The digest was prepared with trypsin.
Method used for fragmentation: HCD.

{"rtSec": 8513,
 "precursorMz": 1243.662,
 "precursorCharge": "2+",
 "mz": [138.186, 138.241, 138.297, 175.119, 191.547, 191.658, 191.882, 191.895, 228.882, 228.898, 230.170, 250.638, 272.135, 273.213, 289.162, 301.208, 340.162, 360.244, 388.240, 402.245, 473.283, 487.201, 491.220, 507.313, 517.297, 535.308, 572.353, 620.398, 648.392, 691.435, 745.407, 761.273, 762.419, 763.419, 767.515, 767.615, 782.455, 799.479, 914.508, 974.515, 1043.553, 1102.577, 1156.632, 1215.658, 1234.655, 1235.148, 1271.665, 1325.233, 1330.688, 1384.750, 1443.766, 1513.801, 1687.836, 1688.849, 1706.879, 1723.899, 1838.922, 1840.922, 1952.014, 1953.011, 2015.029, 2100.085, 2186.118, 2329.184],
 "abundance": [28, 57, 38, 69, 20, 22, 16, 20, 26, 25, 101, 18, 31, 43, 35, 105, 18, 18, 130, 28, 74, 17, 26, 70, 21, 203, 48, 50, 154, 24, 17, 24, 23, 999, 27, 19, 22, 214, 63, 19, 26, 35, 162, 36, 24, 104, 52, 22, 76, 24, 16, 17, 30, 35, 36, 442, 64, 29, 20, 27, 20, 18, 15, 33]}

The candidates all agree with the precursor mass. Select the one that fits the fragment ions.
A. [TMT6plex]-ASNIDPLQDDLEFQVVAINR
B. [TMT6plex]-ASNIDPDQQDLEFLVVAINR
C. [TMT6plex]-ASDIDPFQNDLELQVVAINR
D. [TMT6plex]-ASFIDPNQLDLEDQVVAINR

[TMT6plex]-ASFIDPNQLDLEDQVVAINR, labeled D.

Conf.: secure, 99%
Assignments: 175.119 -> y1, 230.170 -> cleaved tag, 272.135 -> y2-NH3, 273.213 -> a1, 289.162 -> y2, 301.208 -> b1, 340.162 -> internal-PNQ, 360.244 -> a2, 388.240 -> b2, 402.245 -> y3, 473.283 -> y4, 507.313 -> a3, 517.297 -> b3-H2O, 535.308 -> b3, 572.353 -> y5, 620.398 -> a4, 648.392 -> b4, 745.407 -> b5-H2O, 763.419 -> b5, 782.455 -> y7-NH3, 799.479 -> y7, 914.508 -> y8, 974.515 -> b7, 1043.553 -> y9, 1102.577 -> b8, 1156.632 -> y10, 1215.658 -> b9, 1234.655 -> prec-H2O 2+, 1235.148 -> prec-NH3 2+, 1271.665 -> y11, 1330.688 -> b10, 1384.750 -> y12, 1443.766 -> b11, 1687.836 -> b13, 1688.849 -> b13 M+1, 1706.879 -> y15-NH3, 1723.899 -> y15, 1838.922 -> y16, 1952.014 -> y17, 1953.011 -> y17 M+1, 2186.118 -> y19